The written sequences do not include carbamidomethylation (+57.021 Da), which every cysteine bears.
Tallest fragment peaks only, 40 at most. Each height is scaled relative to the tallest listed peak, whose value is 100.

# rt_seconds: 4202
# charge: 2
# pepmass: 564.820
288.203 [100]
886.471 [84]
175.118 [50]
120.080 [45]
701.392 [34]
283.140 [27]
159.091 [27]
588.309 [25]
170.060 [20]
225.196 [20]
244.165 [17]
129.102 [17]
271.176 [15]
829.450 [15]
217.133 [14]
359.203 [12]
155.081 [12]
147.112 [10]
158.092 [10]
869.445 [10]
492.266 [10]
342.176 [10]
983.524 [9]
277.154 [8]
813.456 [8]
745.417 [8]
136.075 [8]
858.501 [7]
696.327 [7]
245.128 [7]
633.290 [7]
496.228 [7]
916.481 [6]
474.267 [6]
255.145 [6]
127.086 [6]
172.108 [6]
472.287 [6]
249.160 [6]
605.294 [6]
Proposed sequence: not identified
Observed mass: 1127.625 Da

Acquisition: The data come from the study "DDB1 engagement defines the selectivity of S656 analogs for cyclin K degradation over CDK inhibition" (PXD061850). The biological material was derived from Homo sapiens. Proteins were subjected to digestion with trypsin. Peptides were fragmented with HCD and the spectra were recorded on Q Exactive HF.